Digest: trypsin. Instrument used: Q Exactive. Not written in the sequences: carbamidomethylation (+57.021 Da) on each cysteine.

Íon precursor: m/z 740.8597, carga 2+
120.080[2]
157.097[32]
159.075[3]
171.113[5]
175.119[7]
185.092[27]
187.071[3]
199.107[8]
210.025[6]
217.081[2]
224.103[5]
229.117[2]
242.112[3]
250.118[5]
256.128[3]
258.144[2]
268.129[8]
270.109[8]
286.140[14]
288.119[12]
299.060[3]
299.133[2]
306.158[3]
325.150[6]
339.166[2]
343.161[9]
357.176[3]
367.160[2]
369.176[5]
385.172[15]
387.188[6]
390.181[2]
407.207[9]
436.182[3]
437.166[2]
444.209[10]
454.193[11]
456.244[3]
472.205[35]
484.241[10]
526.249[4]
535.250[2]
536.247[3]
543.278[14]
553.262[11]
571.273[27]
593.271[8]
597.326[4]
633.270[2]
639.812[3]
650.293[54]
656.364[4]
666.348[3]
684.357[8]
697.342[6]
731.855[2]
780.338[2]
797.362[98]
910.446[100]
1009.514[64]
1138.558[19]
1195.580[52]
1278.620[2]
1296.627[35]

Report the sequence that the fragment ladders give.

The precursor at m/z 740.8597 with charge 2+ has a neutral mass of 1479.705 Da.

Series: y; read from: C-terminus; start: water plus a proton (19.018):
y1 175.119: +156.101 = R
y2 306.158: +131.039 = M
y3 407.207: +101.049 = T
y4 536.247: +129.040 = E
y5 593.271: +57.024 = G
y6 650.293: +57.022 = G
y7 797.362: +147.069 = F
y8 910.446: +113.084 = L/I
y9 1009.514: +99.068 = V
y10 1138.558: +129.044 = E
y11 1195.580: +57.022 = G
y12 1296.627: +101.047 = T
How far from the last y ion to MH+? 184.09 = a gap that could be P + S

b ions in order from the N-terminus, measured from a proton (1.007):
b2 185.092: +184.085 = a gap that could be P + S
b3 286.140: +101.048 = T
b4 343.161: +57.021 = G
b5 472.205: +129.044 = E
b6 571.273: +99.068 = V
b7 684.357: +113.084 = L/I

These steps get as far as (184.085 Da)TGEVLFGGETMR, leaving the gaps open. Each L may be isoleucine.

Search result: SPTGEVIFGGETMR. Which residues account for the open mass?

184.085: SP, 184.085 by calculation
Whole peptide: calculated 1479.703 Da, measured 1479.705.

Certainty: confident
Ion assignments:
mz,ion
910.446,y8
797.362,y7
1009.514,y9
650.293,y6
1195.580,y11
472.205,b5
1296.627,y12
157.097,a2
571.273,b6
185.092,b2
1138.558,y10
385.172,int PTGE
286.140,b3
543.278,a6
288.119,int TGE
454.193,b5-H2O
553.262,b6-H2O
484.241,int PTGEV
444.209,a5
343.161,b4
407.207,y3
684.357,b7
593.271,y5
270.109,int TGE-H2O
199.107,int PT
268.129,b3-H2O
175.119,y1
325.150,b4-H2O
387.188,int TGEV
697.342,y13²⁺
171.113,int PT-CO
656.364,a7
597.326,int PTGEVI
536.247,y4
159.075,int TG
256.128,int PTG
666.348,b7-H2O
306.158,y2
187.071,int GE
639.812,y12-H2O²⁺
780.338,y7-NH3
731.855,prec-H2O²⁺
633.270,y6-NH3
229.117,int EV
1278.620,y12-H2O
120.080,imm. F
390.181,y3-NH3
258.144,a3